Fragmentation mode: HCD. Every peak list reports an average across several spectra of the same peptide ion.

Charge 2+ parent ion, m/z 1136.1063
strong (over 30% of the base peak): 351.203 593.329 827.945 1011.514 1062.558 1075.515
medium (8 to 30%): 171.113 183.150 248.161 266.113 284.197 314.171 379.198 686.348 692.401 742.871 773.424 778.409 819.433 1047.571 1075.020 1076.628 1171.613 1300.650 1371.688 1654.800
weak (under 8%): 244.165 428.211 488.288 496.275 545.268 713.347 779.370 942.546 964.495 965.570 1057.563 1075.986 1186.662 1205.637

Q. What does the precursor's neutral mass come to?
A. Neutral mass: 2270.198 Da; formula: (m/z − 1.00728) × 2.

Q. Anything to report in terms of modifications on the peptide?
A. Yes - oxidation on M3.

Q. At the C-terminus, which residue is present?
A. Lysine [K].

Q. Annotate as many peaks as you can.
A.
827.945 y15^2
593.329 y5
1300.650 y11
686.348 y12^2
284.197 internal VAL
1371.688 y12
692.401 y6
1171.613 y10
171.113 internal VA
778.409 y14^2
314.171 internal LAE
819.433 y15-NH3^2
248.161 y2
1057.563 y9
496.275 y4
488.288 internal M[Oxidation]LKV
942.546 y8
428.211 internal LAEN

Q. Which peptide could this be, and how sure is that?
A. DIM[Oxidation]LKVALAENDLHVPTFTK
Probability: 99%
Competing matches: none

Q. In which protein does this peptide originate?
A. NADH-quinone oxidoreductase subunit C/D (nuoC, P33599), residues 106 to 125.

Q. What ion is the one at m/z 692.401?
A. What appears at m/z 692.401 is y6, namely the last 6 residues (VPTFTK), charge 1+.

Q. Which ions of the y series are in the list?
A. y2, y4, y5, y6, y8, y9, y10, y11, y12, y14 and y15.